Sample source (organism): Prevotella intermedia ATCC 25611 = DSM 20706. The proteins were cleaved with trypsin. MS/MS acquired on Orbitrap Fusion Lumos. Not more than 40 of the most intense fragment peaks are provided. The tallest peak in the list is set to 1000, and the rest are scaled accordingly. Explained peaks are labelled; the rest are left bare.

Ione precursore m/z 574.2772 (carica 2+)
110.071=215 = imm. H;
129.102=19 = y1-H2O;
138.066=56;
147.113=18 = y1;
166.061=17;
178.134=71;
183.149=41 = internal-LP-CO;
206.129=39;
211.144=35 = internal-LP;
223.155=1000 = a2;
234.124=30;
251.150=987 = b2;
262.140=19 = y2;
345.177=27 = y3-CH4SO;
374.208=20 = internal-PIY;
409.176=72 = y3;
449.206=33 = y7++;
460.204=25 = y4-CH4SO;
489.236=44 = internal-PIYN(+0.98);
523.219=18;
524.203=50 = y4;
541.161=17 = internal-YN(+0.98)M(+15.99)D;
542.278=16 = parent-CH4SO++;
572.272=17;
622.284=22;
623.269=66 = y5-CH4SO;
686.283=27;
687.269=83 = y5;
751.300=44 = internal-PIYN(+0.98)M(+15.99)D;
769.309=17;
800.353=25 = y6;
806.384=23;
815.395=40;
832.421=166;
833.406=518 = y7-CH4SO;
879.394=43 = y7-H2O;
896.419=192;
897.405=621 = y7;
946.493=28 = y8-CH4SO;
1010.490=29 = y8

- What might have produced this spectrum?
  HLPIYN(+0.98)M(+15.99)DK (strong)

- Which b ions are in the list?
  b2.

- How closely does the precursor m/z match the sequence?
  Calculation gives m/z 574.2762, hence an error of +1.7 ppm.

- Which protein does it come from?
  DUF4595 domain-containing protein (CTM59_12480, A0A2M8TI63), residues 235 to 243 (not unique: other genes encoding it, 12).

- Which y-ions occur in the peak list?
  y1, y2, y3, y4, y5, y6, y7 and y8.